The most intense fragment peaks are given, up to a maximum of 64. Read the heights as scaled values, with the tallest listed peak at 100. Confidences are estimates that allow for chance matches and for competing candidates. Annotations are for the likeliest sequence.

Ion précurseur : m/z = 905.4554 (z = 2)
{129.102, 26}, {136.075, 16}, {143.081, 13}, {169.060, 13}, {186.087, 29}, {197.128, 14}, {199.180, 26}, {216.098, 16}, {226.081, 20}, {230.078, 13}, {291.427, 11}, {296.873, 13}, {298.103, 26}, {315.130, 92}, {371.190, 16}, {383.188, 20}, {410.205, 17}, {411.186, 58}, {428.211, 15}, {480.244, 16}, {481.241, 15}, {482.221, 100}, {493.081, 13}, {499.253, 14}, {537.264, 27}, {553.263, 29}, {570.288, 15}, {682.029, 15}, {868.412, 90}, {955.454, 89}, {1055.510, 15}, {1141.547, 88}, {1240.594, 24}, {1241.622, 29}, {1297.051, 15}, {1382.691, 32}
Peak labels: y4 = 480.244, y5 = 537.264, y8 = 868.412, y9 = 955.454, y11 = 1141.547, y14 = 1382.691, b2 = 186.087, b3 = 315.130, b4 = 428.211, b5 = 499.253, b6 = 570.288, y1-18 = 129.102, b2-17 = 169.060, b3-17 = 298.103, b4-18 = 410.205, b4-17 = 411.186, b5-18 = 481.241, b5-17 = 482.221, b6-17 = 553.263, int. AA = 143.081, int. GEIA = 371.190, immonium Y = 136.075
First choice: QGEIAAVSVSPAYGFGEK (confidence 0.99)
Mods: none
Formula: C81H124N20O27
Precursor error: +1.0 ppm
Intensity explained: 77%
Source protein: peptidylprolyl isomerase (TRIADDRAFT_51478, B3RJB5)
Residues: 206-223
Observed mass: 1808.896 Da
Order not fixed by the main ion series: Q1-G2, S8-V9, P11-Y13, F15-K18

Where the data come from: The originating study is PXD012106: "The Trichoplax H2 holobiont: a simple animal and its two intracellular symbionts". The sample analysed here came from Trichoplax sp. H2. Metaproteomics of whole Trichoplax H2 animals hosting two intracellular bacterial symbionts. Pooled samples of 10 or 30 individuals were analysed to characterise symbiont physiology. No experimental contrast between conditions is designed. Enzymatic digestion was performed using trypsin. Which instrument and fragmentation? Q Exactive and HCD.